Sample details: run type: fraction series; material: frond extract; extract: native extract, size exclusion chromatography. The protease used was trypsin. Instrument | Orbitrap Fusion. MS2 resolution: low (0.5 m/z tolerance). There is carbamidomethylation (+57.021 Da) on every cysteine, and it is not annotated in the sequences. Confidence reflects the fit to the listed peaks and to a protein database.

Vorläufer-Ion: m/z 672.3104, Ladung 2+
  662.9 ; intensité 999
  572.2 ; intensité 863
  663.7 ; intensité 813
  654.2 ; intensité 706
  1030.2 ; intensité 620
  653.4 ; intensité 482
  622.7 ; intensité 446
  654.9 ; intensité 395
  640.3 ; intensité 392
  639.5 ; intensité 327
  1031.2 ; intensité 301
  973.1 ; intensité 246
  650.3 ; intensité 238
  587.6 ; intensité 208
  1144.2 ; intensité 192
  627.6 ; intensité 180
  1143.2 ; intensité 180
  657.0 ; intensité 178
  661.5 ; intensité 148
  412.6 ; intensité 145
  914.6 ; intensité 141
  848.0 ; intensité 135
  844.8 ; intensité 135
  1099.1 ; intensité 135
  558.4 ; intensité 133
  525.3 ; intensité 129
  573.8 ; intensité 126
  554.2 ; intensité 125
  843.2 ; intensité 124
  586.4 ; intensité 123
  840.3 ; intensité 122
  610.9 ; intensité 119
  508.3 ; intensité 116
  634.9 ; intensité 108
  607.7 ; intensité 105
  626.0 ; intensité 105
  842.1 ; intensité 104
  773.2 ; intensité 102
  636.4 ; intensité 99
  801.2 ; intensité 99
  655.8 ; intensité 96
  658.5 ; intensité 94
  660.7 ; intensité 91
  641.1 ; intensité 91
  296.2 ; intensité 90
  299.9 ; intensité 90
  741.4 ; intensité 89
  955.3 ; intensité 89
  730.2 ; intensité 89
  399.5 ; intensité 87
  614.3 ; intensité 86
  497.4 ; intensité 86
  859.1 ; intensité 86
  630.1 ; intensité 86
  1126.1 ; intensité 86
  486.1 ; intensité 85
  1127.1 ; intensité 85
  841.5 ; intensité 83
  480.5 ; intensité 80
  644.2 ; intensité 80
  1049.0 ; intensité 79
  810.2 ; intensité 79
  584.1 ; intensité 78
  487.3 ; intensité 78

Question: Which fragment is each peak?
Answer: {"730.2": "y6", "973.1": "y8", "1030.2": "y9", "1143.2": "y10", "572.2": "y10^2", "622.7": "y11^2", "486.1": "b5", "848.0": "b8", "1126.1": "b10", "626.0": "y5-NH3", "662.9": "prec-H2O^2", "1031.2": "y9 M+1"}

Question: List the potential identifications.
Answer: VTLGDQSM[Oxidation]YDAK
Reliability: firm, 99%

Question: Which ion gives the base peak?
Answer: m/z 662.9 is identified as prec-H2O^2, representing the whole peptide after loss of water.